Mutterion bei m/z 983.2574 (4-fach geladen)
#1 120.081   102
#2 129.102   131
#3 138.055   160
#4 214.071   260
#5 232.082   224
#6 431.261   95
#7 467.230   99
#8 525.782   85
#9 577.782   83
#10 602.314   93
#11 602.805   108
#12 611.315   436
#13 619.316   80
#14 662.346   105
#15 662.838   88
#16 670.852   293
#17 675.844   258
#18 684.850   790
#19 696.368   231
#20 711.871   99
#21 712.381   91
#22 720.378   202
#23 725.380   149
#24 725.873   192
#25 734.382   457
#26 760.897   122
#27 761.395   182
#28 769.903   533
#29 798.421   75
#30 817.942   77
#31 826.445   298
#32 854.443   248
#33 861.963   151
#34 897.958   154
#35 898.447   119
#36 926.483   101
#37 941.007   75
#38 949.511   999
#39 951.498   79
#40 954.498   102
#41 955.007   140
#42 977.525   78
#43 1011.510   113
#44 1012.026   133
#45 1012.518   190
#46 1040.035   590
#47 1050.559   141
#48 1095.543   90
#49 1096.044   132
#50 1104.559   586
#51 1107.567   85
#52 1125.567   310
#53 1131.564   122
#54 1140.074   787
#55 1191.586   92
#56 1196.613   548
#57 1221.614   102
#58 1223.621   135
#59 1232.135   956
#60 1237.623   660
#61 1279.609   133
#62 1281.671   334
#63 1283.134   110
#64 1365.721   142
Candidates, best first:
* LTHDKTPGTVGNFVALAEGNLENSVKPQGTPYYNGLK	99%
Modifications: none | Formula: C175H273N47O56 | Calculated mass: 3928.9959 Da | Mass error: +1.2 ppm | From protein: Peptidyl-prolyl cis-trans isomerase (Celly_0136, F0RG11) | Taxon: Cellulophaga lytica | Observed mass: 3929.000 Da
Peak identities: 120.081 F immonium | 129.102 y1-H2O | 431.261 y4 | 467.230 b4 | 525.782 b10^2 | 602.314 b12-H2O^2 | 602.805 b12-NH3^2 | 611.315 b12^2 | 619.316 y11^2 | 675.844 b13-H2O^2 | 684.850 b13^2 | 696.368 b6 | 725.380 b14-H2O^2 | 725.873 b14-NH3^2 | 734.382 b14^2 | 760.897 b15-H2O^2 | 761.395 b15-NH3^2 | 769.903 b15^2 | 817.942 b16-NH3^2 | 826.445 b16^2 | 854.443 y7 | 861.963 b17^2 | 897.958 y16^2 | 926.483 b18^2 | 951.498 b9 | 954.498 y17^2 | 955.007 b19^2 | 1011.510 y18^2 | 1012.026 b20^2 | 1012.518 y9 | 1040.035 y19^2 | 1050.559 b10 | 1095.543 y20-H2O^2 | 1096.044 y20-NH3^2 | 1104.559 y20^2 | 1107.567 b11 | 1131.564 y21-NH3^2 | 1140.074 y21^2 | 1196.613 y22^2 | 1221.614 b12 | 1223.621 y23-NH3^2 | 1232.135 y23^2 | 1237.623 y11 | 1281.671 y24^2 | 1283.134 b25^2 | 1365.721 y12

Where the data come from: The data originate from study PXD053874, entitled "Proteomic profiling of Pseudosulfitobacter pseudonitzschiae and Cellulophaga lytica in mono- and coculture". Species in the dataset: Cellulophaga lytica and Pseudosulfitobacter pseudonitzschiae. Sample conditions: material: cells from agar colonies; medium: RMAR agar (1.2% agar). Protein cleavage by trypsin. The mass spectrometer used was Orbitrap Exploris 480, with HCD as the fragmentation method.